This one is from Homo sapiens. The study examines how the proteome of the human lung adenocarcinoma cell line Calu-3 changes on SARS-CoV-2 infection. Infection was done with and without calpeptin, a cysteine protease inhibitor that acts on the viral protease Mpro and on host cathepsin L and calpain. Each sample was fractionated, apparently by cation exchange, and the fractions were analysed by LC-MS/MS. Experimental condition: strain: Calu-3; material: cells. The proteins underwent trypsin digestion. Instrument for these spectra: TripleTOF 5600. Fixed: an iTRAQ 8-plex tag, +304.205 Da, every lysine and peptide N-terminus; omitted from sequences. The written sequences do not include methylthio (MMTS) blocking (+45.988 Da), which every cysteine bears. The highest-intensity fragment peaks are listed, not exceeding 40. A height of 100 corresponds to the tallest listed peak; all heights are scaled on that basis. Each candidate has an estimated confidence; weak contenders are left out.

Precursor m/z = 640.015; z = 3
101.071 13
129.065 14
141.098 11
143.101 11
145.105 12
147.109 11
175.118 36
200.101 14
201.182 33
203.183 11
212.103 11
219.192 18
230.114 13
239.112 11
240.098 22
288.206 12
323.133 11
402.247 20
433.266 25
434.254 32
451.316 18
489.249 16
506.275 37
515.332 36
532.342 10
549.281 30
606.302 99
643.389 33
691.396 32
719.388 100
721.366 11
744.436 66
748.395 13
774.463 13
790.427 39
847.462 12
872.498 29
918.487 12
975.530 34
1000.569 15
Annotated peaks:
101.071 Q immonium
175.118 y1
200.101 int(AQ)
212.103 int(QT-H2O)
230.114 int(QT)
288.206 y2
402.247 y3
434.254 b1
515.332 y4
549.281 b2
606.302 b3
643.389 y5
691.396 a4
719.388 b4
744.436 y6
790.427 b5
872.498 y7
918.487 b6
1000.569 y8
Peptide candidates:
#1 EDGLAQQQTQLNLR | 99%
Mods: only the fixed ones; Bonds covered: 13 of 13; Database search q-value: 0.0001; Species: Homo sapiens